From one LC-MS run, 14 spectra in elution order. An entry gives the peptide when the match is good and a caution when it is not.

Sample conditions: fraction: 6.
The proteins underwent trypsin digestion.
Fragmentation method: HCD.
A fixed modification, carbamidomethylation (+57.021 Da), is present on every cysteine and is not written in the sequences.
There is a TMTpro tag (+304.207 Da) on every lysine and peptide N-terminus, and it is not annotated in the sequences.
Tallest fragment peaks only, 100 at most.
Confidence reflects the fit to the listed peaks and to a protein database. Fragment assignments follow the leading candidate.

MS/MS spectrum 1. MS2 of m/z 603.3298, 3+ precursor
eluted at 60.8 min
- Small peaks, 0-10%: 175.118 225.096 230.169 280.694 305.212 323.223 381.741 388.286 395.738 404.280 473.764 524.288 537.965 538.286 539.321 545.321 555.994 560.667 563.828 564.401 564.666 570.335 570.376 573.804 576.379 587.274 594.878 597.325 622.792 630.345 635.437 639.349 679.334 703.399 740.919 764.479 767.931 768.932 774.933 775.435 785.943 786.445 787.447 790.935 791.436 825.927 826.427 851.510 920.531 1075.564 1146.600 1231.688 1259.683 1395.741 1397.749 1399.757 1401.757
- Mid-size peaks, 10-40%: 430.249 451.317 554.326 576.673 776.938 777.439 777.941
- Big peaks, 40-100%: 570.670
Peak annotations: p-H3PO4³⁺ 570.670, y1 451.317, b5-H3PO4²⁺ 430.249, y2 564.401, y3 635.437, y5 851.510, b7-H3PO4²⁺ 538.286, b8-H3PO4²⁺ 573.804, b4²⁺ 395.738, b7²⁺ 587.274, p-H2O³⁺ 597.325, b9-H3PO4²⁺ 630.345, b6-H3PO4²⁺ 473.764, b9-H3PO4 1259.683, b8²⁺ 622.792, cleaved tag 305.212, b8-H3PO4 1146.600, y4 764.479, y6-H3PO4 920.531, b9²⁺ 679.334, b7-H3PO4 1075.564, b1 404.280, b2²⁺ 280.694
First choice: VRTES(+79.97)SEALK
Confidence in the match: high, 98%
Order not shown by the fragments: T3-E4

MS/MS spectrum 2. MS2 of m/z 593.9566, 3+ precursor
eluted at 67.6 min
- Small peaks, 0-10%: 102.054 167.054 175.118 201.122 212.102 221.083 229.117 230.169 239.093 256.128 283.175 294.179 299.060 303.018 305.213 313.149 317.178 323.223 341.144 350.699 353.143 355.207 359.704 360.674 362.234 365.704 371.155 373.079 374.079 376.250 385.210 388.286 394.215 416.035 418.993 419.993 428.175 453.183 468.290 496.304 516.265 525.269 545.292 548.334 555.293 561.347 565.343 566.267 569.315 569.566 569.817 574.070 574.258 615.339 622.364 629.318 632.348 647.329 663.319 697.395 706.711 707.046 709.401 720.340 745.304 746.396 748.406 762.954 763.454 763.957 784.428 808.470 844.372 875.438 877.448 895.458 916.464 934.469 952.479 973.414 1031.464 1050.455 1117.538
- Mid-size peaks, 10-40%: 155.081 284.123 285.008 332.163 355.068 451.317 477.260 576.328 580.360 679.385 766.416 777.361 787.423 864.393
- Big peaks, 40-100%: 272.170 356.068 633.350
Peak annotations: b4 633.350, y2 272.170, b2 477.260, b3 576.328, y8-H3PO4 766.416, y7-H3PO4 679.385, PGE internal 284.123, b6 787.423, y8 864.393, y7 777.361, GP internal 155.081, y5²⁺ 332.163, y6-H3PO4 622.364, y10-H3PO4 952.479, b7 916.464, y5 663.319, y5-H3PO4 565.343, y3-H3PO4 355.207, b4-H2O 615.339, y6 720.340, immonium E 102.054, y1 175.118, GPGE internal 341.144, GPG internal 212.102, cleaved tag 305.213, y9-H3PO4 895.458, y11-H3PO4²⁺ 525.269, a3 548.334, b10 1117.538, y10 1050.455, y6²⁺ 360.674, PGES internal 371.155, y4-H3PO4 468.290, y3 453.183, b1 362.234, y11²⁺ 574.258, y4 566.267, PGESG internal 428.175, y5-H3PO4²⁺ 283.175
First choice: GDVGPGESGGPLT(+79.97)PR
Confidence in the match: high, 99%
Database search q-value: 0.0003 | Order not shown by the fragments: none

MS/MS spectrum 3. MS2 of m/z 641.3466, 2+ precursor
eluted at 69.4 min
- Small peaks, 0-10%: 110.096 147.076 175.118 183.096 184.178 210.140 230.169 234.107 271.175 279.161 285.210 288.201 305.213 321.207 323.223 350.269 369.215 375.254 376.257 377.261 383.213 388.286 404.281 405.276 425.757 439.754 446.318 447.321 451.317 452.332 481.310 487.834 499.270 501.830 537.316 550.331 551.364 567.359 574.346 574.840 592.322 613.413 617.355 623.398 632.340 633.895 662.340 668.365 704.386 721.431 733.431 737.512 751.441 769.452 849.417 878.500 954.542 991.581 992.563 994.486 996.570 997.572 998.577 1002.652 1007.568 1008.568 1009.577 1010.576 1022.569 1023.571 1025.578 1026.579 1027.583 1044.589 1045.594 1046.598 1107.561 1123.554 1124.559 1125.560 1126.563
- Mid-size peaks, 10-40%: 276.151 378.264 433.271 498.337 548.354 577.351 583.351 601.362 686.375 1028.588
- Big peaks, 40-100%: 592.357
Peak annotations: p-H3PO4²⁺ 592.357, y4 498.337, b1 433.271, b4-H3PO4 686.375, y7-H3PO4 751.441, y1 175.118, cleaved tag 305.213, a1 405.276, y7 849.417, y2 288.201, p-H2O²⁺ 632.340, y2-NH3 271.175, y4-NH3 481.310, b6 994.486, y5-H3PO4 567.359, b7 1107.561, b3 617.355
First choice: QPSS(+79.97)PLLR
Confidence in the match: high, 98%
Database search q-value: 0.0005 | Order not shown by the fragments: P2-S3, P5-L6

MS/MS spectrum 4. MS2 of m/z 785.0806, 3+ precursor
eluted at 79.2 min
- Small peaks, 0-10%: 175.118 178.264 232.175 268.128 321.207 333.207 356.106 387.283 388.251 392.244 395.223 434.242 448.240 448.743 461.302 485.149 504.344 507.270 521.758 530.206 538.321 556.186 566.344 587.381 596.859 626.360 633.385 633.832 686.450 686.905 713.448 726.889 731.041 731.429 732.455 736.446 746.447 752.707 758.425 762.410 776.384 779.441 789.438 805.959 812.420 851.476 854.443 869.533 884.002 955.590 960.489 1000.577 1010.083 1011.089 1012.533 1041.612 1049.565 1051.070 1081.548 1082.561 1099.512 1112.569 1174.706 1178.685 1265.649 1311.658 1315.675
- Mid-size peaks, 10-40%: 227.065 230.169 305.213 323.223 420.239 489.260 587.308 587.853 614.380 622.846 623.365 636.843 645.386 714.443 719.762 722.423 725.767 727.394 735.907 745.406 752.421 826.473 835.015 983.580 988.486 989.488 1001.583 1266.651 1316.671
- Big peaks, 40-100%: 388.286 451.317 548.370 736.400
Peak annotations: y2 548.370, y1 451.317, y4-H3PO4 714.443, b2-H3PO4 489.260, cleaved tag 305.213, b6²⁺ 636.843, p-H3PO4³⁺ 752.421, y7-H3PO4 983.580, y11-H3PO4²⁺ 835.015, b1 420.239, b9-H3PO4²⁺ 722.423, y10-H2O²⁺ 826.473, b6-H3PO4²⁺ 587.853, b5²⁺ 587.308, b5-H3PO4²⁺ 538.321, y4 812.420, PGKV internal 686.450, y7 isotope 1082.561, y11²⁺ 884.002, b11-H3PO4²⁺ 854.443, y7 1081.548, b8-H3PO4²⁺ 686.905, a1 392.244, PGK internal 587.381, b8-H2O²⁺ 726.889, b6-H3PO4 1174.706, b9-H2O²⁺ 762.410
First choice: DS(+79.97)PGKVPTAPS(+79.97)PK
Confidence in the match: fairly high, 95%
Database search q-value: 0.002 | Order not shown by the fragments: P3-K5, P7-A9, P10-S11

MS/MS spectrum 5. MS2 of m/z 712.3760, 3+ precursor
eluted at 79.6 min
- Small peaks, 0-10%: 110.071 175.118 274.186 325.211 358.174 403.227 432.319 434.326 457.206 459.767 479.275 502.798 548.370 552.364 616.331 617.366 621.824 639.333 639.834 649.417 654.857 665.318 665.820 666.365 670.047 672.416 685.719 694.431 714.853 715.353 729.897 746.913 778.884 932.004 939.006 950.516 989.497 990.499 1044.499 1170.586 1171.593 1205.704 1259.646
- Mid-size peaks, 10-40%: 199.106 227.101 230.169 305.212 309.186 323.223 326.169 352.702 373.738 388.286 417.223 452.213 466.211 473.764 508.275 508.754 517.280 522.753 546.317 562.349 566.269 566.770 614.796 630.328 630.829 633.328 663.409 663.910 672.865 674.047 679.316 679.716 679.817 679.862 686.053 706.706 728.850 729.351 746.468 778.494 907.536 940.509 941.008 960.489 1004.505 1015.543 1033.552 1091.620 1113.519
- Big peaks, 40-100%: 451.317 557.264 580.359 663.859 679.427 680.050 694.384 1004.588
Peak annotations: y2 580.359, y1 451.317, y3 679.427, b7-H2O²⁺ 557.264, y6 1004.588, b5²⁺ 466.211, y4 778.494, b9²⁺ isotope 679.817, b9-H3PO4²⁺ isotope 630.829, b9²⁺ 679.316, b6²⁺ 522.753, b9-H3PO4²⁺ 630.328, PE internal 227.101, p-NH3³⁺ 706.706, b10²⁺ isotope 729.351, b3-H3PO4²⁺ 309.186, PEV internal 326.169, y7 1091.620, cleaved tag 305.212, b5-H3PO4²⁺ 417.223, b8²⁺ 614.796, p-H3PO4³⁺ 679.716, b7-H3PO4²⁺ 517.280, b7²⁺ isotope 566.770, y2-H2O 562.349, b10²⁺ 728.850, b7²⁺ 566.269, b7-H2O 1113.519, b10-H3PO4²⁺ 679.862, b4-H3PO4²⁺ 352.702, y5 907.536, b7-H3PO4 1033.552, b6-H3PO4²⁺ 473.764, PE-CO internal 199.106, y7²⁺ 546.317, b9-H3PO4 1259.646, b3-H3PO4 617.366, y6²⁺ 502.798, b3²⁺ 358.174, b5-H2O²⁺ 457.206, b6 1044.499
First choice: RSS(+79.97)SELSPEVVEK
Confidence in the match: medium, 70%
Other contenders: RS(+79.97)SSELSPEVVEK, very low, 25%
The doubt is over which residue is modified.

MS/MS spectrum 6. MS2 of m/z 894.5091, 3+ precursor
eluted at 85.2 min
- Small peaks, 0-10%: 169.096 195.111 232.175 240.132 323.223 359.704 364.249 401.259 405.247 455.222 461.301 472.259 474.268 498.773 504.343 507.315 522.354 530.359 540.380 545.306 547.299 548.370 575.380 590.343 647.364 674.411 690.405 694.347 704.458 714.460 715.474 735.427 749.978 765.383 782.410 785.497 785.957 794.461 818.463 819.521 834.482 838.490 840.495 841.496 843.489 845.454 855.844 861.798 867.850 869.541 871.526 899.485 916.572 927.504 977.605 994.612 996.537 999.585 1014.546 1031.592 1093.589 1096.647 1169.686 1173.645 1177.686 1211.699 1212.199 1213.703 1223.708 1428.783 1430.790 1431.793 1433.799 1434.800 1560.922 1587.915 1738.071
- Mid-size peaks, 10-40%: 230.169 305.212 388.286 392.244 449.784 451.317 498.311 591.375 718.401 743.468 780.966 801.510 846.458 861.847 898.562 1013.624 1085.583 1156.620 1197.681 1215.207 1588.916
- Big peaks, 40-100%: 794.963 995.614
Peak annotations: y7-H3PO4 995.614, b11²⁺ 794.963, b6 846.458, y6-H3PO4 898.562, p-H3PO4³⁺ 861.847, b1 392.244, y5-H3PO4 801.510, y7-H3PO4²⁺ 498.311, cleaved tag 305.212, PAAAK internal 743.468, b11 1588.916, b5 718.401, b10 1156.620, b9 1085.583, y6-H3PO4²⁺ 449.784, y3-H3PO4 591.375, y1 451.317, y7 1093.589, y12-H3PO4²⁺ 869.541, b8 1014.546, y2 522.354, b3 590.343, y7²⁺ 547.299, y8-H3PO4²⁺ 714.460, y5-H3PO4²⁺ 401.259, a6 818.463, y6 996.537, y2-H2O 504.343, b4 647.364, y17-H3PO4²⁺ 1096.647, b12²⁺ 843.489, PTGAQ internal 455.222, y6²⁺ 498.773, y4-H3PO4 704.458, b11-H2O²⁺ 785.957, AAK internal 575.380, y9-H3PO4²⁺ 749.978, a1 364.249, a2 461.301, a5 690.405, KP internal 530.359, a11 1560.922, PAA internal 240.132, PPPL internal 405.247, y10-H3PO4²⁺ 785.497, y10²⁺ 834.482, y5 899.485, b16-H3PO4²⁺ 1031.592, PP internal 195.111, y12-H3PO4 1738.071, PA internal 169.096
First choice: SPTGAQPAAAKPPPLS(+79.97)AK
Confidence in the match: high, 99%
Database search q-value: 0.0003 | Order not shown by the fragments: P2-T3, P7-A8, P14-S16

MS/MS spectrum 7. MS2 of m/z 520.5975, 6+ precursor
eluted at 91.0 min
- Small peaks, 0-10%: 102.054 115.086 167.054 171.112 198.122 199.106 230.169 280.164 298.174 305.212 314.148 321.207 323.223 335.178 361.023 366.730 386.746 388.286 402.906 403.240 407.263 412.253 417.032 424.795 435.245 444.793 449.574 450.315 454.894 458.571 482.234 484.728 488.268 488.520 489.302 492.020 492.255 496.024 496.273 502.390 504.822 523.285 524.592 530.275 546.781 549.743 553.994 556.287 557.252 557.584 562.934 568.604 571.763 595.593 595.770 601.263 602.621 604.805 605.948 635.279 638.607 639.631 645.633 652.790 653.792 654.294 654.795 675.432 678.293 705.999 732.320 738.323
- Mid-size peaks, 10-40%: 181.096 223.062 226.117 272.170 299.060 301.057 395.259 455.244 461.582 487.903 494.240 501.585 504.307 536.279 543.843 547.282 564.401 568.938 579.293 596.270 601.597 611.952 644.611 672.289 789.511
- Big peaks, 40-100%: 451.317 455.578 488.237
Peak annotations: y1 451.317, y2 564.401, y4 789.511, y4²⁺ 395.259, y7²⁺ 543.843, cleaved tag 305.212, y4-NH3²⁺ 386.746, b11³⁺ 678.293, y3-NH3 675.432, immonium E 102.054, b3²⁺ 504.822, y5²⁺ 444.793
First choice: KRDSESES(+79.97)DET(+79.97)PTVPQLK
Confidence in the match: very low, 20%
Other contenders: KRDSES(+79.97)ESDET(+79.97)PTVPQLK, very low, 10%; KRDSES(+79.97)ES(+79.97)DETPTVPQLK, very low, 5%; something unlisted, medium, 65%
The doubt is over which residue is modified.

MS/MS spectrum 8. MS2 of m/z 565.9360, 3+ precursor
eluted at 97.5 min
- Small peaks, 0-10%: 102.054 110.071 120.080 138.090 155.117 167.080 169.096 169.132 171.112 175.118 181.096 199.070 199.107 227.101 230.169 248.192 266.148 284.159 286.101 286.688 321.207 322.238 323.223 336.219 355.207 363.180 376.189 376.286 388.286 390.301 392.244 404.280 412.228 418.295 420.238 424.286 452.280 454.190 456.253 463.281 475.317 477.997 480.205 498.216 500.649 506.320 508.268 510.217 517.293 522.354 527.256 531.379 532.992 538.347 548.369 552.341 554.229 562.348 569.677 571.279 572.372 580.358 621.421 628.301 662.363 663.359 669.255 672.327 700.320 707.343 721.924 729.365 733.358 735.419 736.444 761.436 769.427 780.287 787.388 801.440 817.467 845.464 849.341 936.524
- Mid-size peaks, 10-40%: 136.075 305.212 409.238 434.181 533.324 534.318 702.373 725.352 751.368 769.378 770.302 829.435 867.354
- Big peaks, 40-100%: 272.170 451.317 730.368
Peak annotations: b3 730.368, y2 272.170, y7-H3PO4 769.378, immonium Y 136.075, y7 867.354, b4 829.435, a3 702.373, cleaved tag 305.212, y7²⁺ 434.181, y6 770.302, b1 452.280, y1 175.118, y5 669.255, y6-H3PO4 672.327, PT-CO internal 171.112, immonium F 120.080, a4 801.440, PT internal 199.107, y5-H3PO4 571.279, y4-H3PO4 456.253, y7-H2O 849.341, y4 554.229, y3-H3PO4 355.207, PT-H2O internal 181.096, a1 424.286
First choice: FDYVPTDTT(+79.97)PR
Confidence in the match: fairly high, 95%
Order not shown by the fragments: D2-Y3, T8-T9

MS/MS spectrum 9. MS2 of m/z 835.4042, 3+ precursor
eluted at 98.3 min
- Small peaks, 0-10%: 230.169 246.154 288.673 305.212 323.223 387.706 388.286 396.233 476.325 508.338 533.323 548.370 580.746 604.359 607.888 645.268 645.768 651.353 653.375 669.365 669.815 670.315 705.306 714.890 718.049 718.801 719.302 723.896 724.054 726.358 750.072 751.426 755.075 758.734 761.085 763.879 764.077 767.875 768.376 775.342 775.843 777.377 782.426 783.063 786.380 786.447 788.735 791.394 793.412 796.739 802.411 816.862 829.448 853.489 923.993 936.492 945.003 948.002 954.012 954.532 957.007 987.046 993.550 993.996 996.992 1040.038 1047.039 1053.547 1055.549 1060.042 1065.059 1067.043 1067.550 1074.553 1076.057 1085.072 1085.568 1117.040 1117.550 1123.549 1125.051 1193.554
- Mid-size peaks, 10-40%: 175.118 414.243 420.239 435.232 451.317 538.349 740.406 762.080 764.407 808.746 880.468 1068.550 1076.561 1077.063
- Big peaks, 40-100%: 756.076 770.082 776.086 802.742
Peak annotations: p-H3PO4³⁺ 802.742, y4 414.243, b5 880.468, y1 175.118, b1 420.239, b6 993.550, cleaved tag 305.212, b3 604.359, y7-H3PO4 651.353, y18-H3PO4²⁺ 993.996, y14-H3PO4²⁺ 763.879, b4 751.426, b15-H3PO4²⁺ 996.992, b2 533.323, b12-H3PO4²⁺ 829.448, y2 246.154, y4-H2O 396.233
First choice: DLAFEIPERGS(+79.97)RPAS(+79.97)PAAR
Confidence in the match: fairly high, 90%
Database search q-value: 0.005 | Order not shown by the fragments: P7-S15, P16-A17

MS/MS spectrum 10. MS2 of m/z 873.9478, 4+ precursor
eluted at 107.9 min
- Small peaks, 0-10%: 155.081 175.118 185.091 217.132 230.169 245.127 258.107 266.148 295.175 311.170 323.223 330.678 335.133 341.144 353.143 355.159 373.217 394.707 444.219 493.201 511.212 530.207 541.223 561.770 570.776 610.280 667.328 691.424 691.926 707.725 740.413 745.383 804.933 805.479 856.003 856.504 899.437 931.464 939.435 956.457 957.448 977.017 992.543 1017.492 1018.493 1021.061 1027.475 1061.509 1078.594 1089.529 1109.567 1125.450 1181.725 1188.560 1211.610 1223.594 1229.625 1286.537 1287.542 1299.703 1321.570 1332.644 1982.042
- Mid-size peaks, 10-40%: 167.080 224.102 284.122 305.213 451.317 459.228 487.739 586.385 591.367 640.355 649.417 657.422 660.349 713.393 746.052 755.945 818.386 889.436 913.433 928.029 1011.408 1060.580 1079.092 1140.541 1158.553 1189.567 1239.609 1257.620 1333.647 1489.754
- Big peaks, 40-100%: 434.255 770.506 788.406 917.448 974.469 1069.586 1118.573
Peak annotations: y18-H3PO4²⁺ 1069.586, b1 434.255, b5 917.448, b6 974.469, y18²⁺ 1118.573, b4 788.406, y3 649.417, b3 660.349, b9 1257.620, PS-H2O internal 167.080, y1 451.317, b8-H2O 1140.541, y18³⁺ 746.052, y15-H3PO4²⁺ 928.029, b9-H2O 1239.609, EGP internal 284.122, y8²⁺ 640.355, y11-H3PO4²⁺ 755.945, b8 1158.553, cleaved tag 305.213, y8-H3PO4²⁺ 591.367, a9 1229.625, y17-H3PO4²⁺ 1021.061, GP internal 155.081, y10-H3PO4²⁺ isotope 691.926, y10-H3PO4²⁺ 691.424, y13-H3PO4²⁺ isotope 856.504, y12-H3PO4²⁺ 805.479, PGEG internal 341.144, y11²⁺ 804.933, y18-H2O²⁺ 1109.567, y10²⁺ 740.413, EQ internal 258.107, y15²⁺ 977.017, b6-NH3 957.448, b6-H2O 956.457, PEQ internal 355.159, PS internal 185.091, y16-H3PO4²⁺ 992.543, y8-H3PO4 1181.725, y13-H3PO4²⁺ 856.003, b5-H2O 899.437, PEQEG internal 541.223
First choice: EPEQEGPSVPGEGSTVESLPRPLS(+79.97)PTK
Confidence in the match: fairly high, 95%
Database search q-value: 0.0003 | Order not shown by the fragments: P2-E3, P7-S8, P10-E12, G13-V16, S18-L19, P20-S24, P25-T26

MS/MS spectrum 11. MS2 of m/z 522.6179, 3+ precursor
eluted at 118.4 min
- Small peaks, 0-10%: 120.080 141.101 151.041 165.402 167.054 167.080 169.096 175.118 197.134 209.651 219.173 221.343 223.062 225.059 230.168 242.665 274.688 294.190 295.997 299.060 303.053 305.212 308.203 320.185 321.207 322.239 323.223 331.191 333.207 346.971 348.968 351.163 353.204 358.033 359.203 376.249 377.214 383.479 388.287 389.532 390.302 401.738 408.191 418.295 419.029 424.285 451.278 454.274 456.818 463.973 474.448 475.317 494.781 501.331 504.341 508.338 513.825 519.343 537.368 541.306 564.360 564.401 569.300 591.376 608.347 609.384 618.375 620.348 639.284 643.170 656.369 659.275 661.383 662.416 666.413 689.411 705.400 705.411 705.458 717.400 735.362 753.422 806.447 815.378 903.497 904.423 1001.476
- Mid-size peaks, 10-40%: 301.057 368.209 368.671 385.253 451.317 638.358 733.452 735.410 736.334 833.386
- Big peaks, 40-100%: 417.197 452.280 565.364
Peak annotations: b2 565.364, y7²⁺ 417.197, b1 452.280, b4 733.452, y7-H3PO4 735.410, y6-H3PO4 638.358, y7 833.386, y6 736.334, y3 385.253, y7-H3PO4²⁺ 368.209, y6²⁺ 368.671, a4 705.458, cleaved tag 305.212, immonium F 120.080, a2 537.368, a1 424.285, y5-H3PO4 541.306, y1 175.118, PA-CO internal 141.101, b3 662.416, PA internal 169.096, y5 639.284, PPSS(+79.97)PL internal 659.275, y4-H3PO4 454.274, y8-H3PO4 806.447, y9 1001.476, y9-H3PO4 903.497, y8 904.423, y7-H2O 815.378, y7-H2O²⁺ 408.191
First choice: FIPAPPSS(+79.97)PLR
Confidence in the match: fairly high, 90%
Other contenders: FIPAPPS(+79.97)SPLR, very low, 5%
The doubt is over which residue is modified.
Order not shown by the fragments: S7-S8, P9-L10

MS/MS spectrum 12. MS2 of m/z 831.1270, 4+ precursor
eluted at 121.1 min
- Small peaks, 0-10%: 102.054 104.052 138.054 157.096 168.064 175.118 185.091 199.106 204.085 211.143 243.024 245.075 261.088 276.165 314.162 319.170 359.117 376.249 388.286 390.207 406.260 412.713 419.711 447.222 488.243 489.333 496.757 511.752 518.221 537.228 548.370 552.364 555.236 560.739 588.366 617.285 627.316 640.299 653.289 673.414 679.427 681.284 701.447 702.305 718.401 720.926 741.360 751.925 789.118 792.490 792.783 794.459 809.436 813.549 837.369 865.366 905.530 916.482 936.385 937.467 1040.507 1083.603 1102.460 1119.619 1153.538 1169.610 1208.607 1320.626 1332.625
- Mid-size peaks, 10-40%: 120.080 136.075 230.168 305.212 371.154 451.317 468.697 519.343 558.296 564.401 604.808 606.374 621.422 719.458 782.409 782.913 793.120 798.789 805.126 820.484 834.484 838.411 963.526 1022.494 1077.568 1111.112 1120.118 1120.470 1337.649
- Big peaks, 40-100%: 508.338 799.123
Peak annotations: y11-H3PO4 1022.494, y6 558.296, b5 834.484, b3 606.374, y11 1120.470, b9 1337.649, b6 963.526, PTGD internal 371.154, b4 719.458, b7 1077.568, immonium Y 136.075, b2 519.343, y9²⁺ 468.697, cleaved tag 305.212, immonium F 120.080, y9-H3PO4 838.411, y11²⁺ 560.739, PSPTGD internal 555.236, y9 936.385, b4-H2O 701.447, b8 1208.607, b1 406.260, b9-NH3 1320.626, y3 319.170, y4 390.207, y7-H3PO4²⁺ 314.162, DEN internal 359.117, PTGDFY internal 681.284, y1 175.118, y11-H2O 1102.460, y7-H3PO4 627.316, b3-H2O 588.366, PTGDF internal 518.221, y8-H3PO4 741.360, y9-H3PO4²⁺ 419.711, y13-H3PO4 1332.625, immonium M 104.052, y11-H3PO4²⁺ 511.752, immonium E 102.054
First choice: TISIDENMEPSPTGDFYPSPNS(+79.97)PAAGSR
Confidence in the match: high, 99%
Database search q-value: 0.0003 | Order not shown by the fragments: P10-Y17, P18-S19, P20-S22, P23-A24, G26-S27

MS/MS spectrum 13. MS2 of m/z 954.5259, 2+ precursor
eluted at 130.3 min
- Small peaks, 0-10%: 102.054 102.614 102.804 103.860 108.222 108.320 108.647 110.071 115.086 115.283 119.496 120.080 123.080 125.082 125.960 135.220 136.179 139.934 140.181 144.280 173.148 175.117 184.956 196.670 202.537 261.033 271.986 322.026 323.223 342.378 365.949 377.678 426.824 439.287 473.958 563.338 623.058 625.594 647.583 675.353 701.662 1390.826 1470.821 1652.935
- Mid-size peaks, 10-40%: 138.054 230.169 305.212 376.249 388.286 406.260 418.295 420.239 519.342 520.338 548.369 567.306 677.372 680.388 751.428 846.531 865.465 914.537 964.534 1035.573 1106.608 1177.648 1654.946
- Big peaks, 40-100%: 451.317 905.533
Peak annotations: p-H3PO4²⁺ 905.533, y1 451.317, cleaved tag 305.212, b3 680.388, y6-H3PO4 846.531, b1 420.239, b2 567.306, y2-H3PO4 520.338, b4 751.428, b7 964.534, b8 1035.573, b10 1177.648, b9 1106.608, b6 865.465, y12-H3PO4 1390.826, immonium F 120.080
First choice: DFLAGGVAAAIS(+79.97)K
Confidence in the match: high, 99%
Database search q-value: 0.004 | Order not shown by the fragments: I11-S12

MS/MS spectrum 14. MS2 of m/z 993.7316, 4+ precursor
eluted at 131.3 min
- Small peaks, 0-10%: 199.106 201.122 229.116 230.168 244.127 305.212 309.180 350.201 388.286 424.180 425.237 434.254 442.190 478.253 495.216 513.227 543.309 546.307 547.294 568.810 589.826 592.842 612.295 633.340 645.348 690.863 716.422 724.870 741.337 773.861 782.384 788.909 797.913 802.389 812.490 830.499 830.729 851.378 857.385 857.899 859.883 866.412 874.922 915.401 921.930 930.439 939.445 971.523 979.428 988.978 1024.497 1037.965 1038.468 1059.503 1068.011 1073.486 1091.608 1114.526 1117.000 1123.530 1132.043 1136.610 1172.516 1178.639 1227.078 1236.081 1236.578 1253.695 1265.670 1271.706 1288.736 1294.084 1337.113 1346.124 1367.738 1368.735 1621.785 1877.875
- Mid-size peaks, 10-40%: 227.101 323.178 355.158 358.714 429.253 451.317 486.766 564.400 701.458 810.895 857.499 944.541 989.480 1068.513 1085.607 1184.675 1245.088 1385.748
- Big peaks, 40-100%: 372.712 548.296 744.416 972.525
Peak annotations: b6 972.525, b2 548.296, b4 744.416, y1 451.317, b7 1085.607, PEQ internal 355.158, b8 1184.675, b5 857.499, y2 564.400, y20-H3PO4²⁺ 1245.088, PE internal 227.101, y3 701.458, y12-H3PO4²⁺ 810.895, b10 1385.748, y17-H3PO4²⁺ isotope 1068.513, y5 944.541, p-NH3⁴⁺ 989.480, y14-H3PO4²⁺ 939.445, b1 434.254, y15-H3PO4²⁺ 988.978, b9 1271.706, y14-H2O²⁺ 979.428, y6 1091.608, LD internal 229.116, PVLD internal 425.237, y15²⁺ isotope 1038.468, a4 716.422, y13-NH3²⁺ 915.401, b10-NH3 1368.735, PEQS internal 442.190, y17-H3PO4²⁺ 1068.011, b9-H2O 1253.695, y16-H3PO4²⁺ 1024.497, y7 1178.639, b10-H2O 1367.738, PEQSA internal 513.227, LD-CO internal 201.122, y12²⁺ 859.883, y20²⁺ 1294.084, PEQSAV internal 612.295, cleaved tag 305.212, y17²⁺ 1117.000, y8 1265.670, PE-CO internal 199.106, y4 830.499, y10-H3PO4²⁺ 724.870, y10²⁺ 773.861, y16²⁺ 1073.486, y15²⁺ 1037.965, b3 645.348, y18-NH3²⁺ 1172.516, y11-H3PO4²⁺ 782.384, y13-H3PO4²⁺ 874.922, y8²⁺ 633.340, y7²⁺ 589.826, y18-H3PO4²⁺ 1132.043, y4-H2O 812.490, y6²⁺ 546.307, y14-H3PO4 1877.875
First choice: ENPVLDIVSNPEQSAVEQGDS(+79.97)NSSFNEHLK
Confidence in the match: high, 98%
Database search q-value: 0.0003 | Order not shown by the fragments: P11-Q13, V16-Q18, G19-D20, S21-N22